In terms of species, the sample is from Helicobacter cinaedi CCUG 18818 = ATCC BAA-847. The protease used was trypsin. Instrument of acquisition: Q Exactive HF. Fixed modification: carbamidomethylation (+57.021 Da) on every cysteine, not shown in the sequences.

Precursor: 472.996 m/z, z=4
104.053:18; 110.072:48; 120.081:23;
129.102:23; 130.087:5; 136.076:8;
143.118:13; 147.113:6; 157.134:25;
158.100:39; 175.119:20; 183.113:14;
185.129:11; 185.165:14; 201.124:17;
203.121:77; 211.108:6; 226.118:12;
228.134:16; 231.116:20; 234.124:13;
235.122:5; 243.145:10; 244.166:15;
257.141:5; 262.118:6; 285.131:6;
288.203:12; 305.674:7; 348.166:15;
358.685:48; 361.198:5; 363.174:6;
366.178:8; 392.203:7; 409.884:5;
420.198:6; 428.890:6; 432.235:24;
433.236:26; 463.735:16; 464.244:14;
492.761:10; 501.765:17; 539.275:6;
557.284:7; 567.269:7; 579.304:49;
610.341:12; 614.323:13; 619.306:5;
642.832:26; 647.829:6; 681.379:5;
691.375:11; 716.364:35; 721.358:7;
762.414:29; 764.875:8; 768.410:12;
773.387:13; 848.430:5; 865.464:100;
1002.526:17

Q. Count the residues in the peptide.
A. It contains 17 residues.

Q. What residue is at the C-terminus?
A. Arginine, R.

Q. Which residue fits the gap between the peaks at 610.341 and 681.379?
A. The difference is 71.038, which corresponds to alanine (A), residue mass 71.037.

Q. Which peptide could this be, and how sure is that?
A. MVINFGPQHPSAHGQLR
Match confidence: almost certain

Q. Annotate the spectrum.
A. Imm-M 104.053; Imm-H 110.072; Imm-F 120.081; y1 175.119; a2 203.121; int. PQ 226.118; int. IN 228.134; b2 231.116; int. NF-28 234.124; int. NF 262.118; y2 288.203; y5^2+ 305.674; y11^3+ 409.884; int. GPQH 420.198; y12^3+ 428.890; y8^2+ 433.236; y9-18^2+ 492.761; y9^2+ 501.765; y10-17^2+ 557.284; y5 610.341; y11^2+ 614.323; y12^2+ 642.832; y6 681.379; y13^2+ 716.364; y14-17^2+ 764.875; y7 768.410; y14^2+ 773.387; y8-17 848.430; y8 865.464; y9 1002.526

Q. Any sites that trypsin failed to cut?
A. Missed sites: 0.

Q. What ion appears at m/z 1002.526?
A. The signal at m/z 1002.526 corresponds to y9, namely the last 9 residues (HPSAHGQLR), charge 1+.

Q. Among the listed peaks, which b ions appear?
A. b2.

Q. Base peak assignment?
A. Identity of m/z 865.464: y8 - the last 8 residues (PSAHGQLR), charge 1+.